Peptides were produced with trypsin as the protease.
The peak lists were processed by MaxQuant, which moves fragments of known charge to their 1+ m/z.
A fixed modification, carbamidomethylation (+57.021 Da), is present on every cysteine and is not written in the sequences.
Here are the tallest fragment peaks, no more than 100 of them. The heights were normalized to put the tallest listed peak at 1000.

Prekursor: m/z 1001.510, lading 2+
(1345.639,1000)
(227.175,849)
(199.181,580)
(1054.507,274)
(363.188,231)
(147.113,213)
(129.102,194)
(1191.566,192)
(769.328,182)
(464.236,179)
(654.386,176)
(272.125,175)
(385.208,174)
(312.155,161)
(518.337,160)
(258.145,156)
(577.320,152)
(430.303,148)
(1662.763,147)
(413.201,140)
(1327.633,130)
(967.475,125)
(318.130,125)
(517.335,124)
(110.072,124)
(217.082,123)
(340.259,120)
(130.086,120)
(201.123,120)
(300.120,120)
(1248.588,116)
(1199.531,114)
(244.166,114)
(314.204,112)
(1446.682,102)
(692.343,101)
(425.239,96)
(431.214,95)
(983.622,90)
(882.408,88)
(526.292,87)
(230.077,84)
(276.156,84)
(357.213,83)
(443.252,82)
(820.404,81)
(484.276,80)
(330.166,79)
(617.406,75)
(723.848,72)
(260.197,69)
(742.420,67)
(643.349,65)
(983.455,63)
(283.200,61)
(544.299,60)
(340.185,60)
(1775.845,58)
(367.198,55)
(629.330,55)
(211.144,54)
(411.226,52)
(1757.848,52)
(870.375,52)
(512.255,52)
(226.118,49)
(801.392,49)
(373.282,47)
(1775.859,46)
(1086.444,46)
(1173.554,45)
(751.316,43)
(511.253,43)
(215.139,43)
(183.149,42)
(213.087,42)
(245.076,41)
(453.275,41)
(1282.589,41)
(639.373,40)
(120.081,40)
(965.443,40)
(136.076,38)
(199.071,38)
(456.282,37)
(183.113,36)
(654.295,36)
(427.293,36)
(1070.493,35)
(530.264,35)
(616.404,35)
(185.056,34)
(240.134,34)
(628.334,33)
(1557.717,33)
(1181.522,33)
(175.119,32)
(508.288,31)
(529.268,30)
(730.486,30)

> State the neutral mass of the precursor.
Taking the proton mass 1.00728 off the m/z and then multiplying by 2 gives 2001.005 Da.

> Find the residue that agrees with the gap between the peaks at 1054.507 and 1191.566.
It works out to 137.059, which fits histidine (H) (residue mass 137.059).

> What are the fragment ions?
110.072 [Imm-H]; 120.081 [Imm-F]; 129.102 [y1-H2O]; 130.086 [y1-NH3]; 147.113 [y1]; 183.113 [int(LS-H2O)]; 199.071 [int(SE-H2O)]; 199.181 [a2]; 201.123 [int(LS)]; 215.139 [int(LT)]; 217.082 [int(SE)]; 227.175 [b2]; 258.145 [y2-H2O]; 276.156 [y2]; 300.120 [int(SET-H2O)]; 312.155 [int(LSE-H2O)]; 318.130 [int(SET)]; 330.166 [int(LSE)]; 340.259 [b3]; 363.188 [y3]; 427.293 [b4]; 431.214 [int(LSET)]; 443.252 [int(LLSE)]; 464.236 [y4]; 577.320 [y5]; 639.373 [b6-H2O]; 692.343 [y6]; 723.848 [y13++]; 820.404 [y7]; 967.475 [y8]; 1054.507 [y9]; 1173.554 [y10-H2O]; 1191.566 [y10]; 1248.588 [y11]; 1327.633 [y12-H2O]; 1345.639 [y12]; 1446.682 [y13]; 1557.717 [y14-H2O]; 1662.763 [y15]; 1757.848 [y16-H2O]; 1775.845 [y16]

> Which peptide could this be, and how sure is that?
ILLSETPGHSFQDLTSEK
Confidence in the match: very strong